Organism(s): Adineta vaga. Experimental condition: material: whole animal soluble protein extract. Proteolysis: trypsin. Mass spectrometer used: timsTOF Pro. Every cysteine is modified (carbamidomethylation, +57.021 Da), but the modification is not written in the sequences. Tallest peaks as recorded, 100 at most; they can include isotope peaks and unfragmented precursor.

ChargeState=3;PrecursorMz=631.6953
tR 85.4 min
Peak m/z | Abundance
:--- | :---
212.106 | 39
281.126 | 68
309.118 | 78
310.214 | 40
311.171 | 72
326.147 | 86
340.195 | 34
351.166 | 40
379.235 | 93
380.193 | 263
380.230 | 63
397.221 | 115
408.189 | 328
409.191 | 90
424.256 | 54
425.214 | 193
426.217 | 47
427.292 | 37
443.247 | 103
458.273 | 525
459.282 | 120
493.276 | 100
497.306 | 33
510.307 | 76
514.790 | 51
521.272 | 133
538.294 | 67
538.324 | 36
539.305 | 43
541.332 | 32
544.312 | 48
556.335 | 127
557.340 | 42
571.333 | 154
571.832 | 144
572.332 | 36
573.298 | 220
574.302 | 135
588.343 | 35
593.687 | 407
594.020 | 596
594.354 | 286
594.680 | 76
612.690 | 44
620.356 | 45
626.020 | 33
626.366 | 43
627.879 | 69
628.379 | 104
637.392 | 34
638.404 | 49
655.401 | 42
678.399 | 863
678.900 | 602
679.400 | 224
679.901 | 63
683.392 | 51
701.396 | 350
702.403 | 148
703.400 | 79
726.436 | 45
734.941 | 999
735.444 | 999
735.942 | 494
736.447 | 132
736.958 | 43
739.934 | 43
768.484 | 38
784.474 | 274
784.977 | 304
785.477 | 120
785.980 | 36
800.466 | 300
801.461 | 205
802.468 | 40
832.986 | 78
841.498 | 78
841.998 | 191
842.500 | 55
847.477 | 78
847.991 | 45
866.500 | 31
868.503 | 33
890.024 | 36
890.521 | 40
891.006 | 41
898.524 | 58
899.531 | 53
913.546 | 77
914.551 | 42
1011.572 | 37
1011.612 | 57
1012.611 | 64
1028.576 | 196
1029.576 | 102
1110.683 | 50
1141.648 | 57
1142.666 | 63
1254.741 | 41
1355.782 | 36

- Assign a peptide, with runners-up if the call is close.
  GGPNVITLLDIVKDPVSR, 99%

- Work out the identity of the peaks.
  [(458.27, "y4+"), (573.30, "y5+"), (701.40, "y6+"), (800.47, "y7+"), (913.55, "y8+"), (1028.58, "y9+"), (514.79, "y9++"), (1141.65, "y10+"), (571.33, "y10++"), (1254.74, "y11+"), (627.88, "y11++"), (1355.78, "y12+"), (678.40, "y12++"), (734.94, "y13++"), (784.47, "y14++"), (841.50, "y15++"), (890.02, "y16++"), (593.69, "y16+++"), (612.69, "y17+++"), (212.11, "b3+"), (326.15, "b4+"), (425.21, "b5+"), (538.29, "b6+"), (683.39, "y6-H2O+"), (726.44, "y13-NH3++"), (832.99, "y15-NH3++"), (309.12, "b4-NH3+"), (408.19, "b5-NH3+"), (521.27, "b6-NH3+"), (397.22, "a5+"), (510.31, "a6+"), (626.02, "prec-NH3+++"), (311.17, "internal-PNV"), (424.26, "internal-PNVI"), (427.29, "internal-VITL"), (443.25, "internal-TLLD"), (409.19, "b5-NH3+ isotope"), (426.22, "b5+ isotope"), (571.83, "y10++ isotope"), (572.33, "y10++ 2nd isotope"), (574.30, "y5+ isotope"), (594.02, "y16+++ isotope"), (594.35, "y16+++ 2nd isotope"), (628.38, "y11++ isotope"), (678.90, "y12++ isotope"), (679.40, "y12++ 2nd isotope"), (679.90, "y12++ 3rd isotope"), (702.40, "y6+ isotope"), (703.40, "y6+ 2nd isotope"), (735.44, "y13++ isotope"), (735.94, "y13++ 2nd isotope"), (736.45, "y13++ 3rd isotope"), (784.98, "y14++ isotope"), (785.48, "y14++ 2nd isotope"), (785.98, "y14++ 3rd isotope"), (890.52, "y16++ isotope"), (914.55, "y8+ isotope"), (1029.58, "y9+ isotope")]